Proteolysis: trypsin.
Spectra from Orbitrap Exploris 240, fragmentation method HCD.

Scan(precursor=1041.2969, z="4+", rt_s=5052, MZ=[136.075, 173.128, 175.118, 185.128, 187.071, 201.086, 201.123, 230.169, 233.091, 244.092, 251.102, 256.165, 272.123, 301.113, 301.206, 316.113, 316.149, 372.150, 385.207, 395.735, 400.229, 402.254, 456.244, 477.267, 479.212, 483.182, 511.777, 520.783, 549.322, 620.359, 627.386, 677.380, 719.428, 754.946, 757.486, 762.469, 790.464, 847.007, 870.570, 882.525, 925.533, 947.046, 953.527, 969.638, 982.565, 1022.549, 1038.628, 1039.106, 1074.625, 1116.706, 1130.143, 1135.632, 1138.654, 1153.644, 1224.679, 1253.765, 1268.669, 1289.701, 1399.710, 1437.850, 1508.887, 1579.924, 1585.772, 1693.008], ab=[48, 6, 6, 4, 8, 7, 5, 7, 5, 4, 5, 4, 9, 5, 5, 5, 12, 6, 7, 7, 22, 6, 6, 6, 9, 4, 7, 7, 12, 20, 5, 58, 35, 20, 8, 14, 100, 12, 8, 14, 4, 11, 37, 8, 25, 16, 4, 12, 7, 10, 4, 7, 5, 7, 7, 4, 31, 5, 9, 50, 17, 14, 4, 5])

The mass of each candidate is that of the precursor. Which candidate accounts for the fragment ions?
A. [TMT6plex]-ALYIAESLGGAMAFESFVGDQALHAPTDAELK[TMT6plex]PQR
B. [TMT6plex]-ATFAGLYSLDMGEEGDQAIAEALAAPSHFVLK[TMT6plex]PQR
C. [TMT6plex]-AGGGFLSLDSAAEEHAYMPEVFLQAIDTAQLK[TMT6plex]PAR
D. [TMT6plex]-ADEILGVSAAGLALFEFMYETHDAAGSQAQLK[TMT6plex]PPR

[TMT6plex]-ATFAGLYSLDMGEEGDQAIAEALAAPSHFVLK[TMT6plex]PQR, option B. Compare the matched b and y ions: 5 for A, 33 for B, 2 for C and 4 for D.

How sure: 0.99
Peak assignments: Imm-Y 136.08, int SL-CO 173.13, y1 175.12, int AI 185.13, int GE 187.07, int AE 201.09, int SL 201.12, cleaved tag 230.17, int YS-H2O 233.09, int DQ 244.09, int YS 251.10, int AIA 256.17, int AEA 272.12, int GDQ 301.11, b1 301.21, int GEE 316.11, int SLD 316.15, int GDQA 372.15, int AIAE 385.21, y3 400.23, b2 402.25, int LYSL 477.27, int YSLD 479.21, b3 549.32, b4 620.36, y8++ 627.39, b5 677.38, y10++ 719.43, y11++ 754.95, y4 757.49, a6 762.47, b6 790.46, y13++ 847.01, y5 870.57, y14++ 882.53, a7 925.53, y15++ 947.05, b7 953.53, y6 969.64, y16++ 982.57, b8-H2O 1022.55, y17++ 1039.11, y18++ 1074.63, y7 1116.71, y19-NH3++ 1130.14, b9-H2O 1135.63, y19++ 1138.65, b9 1153.64, y21++ 1224.68, y8 1253.77, b10 1268.67, b11 1399.71, y10 1437.85, y11 1508.89, y12 1579.92, b13 1585.77, y13 1693.01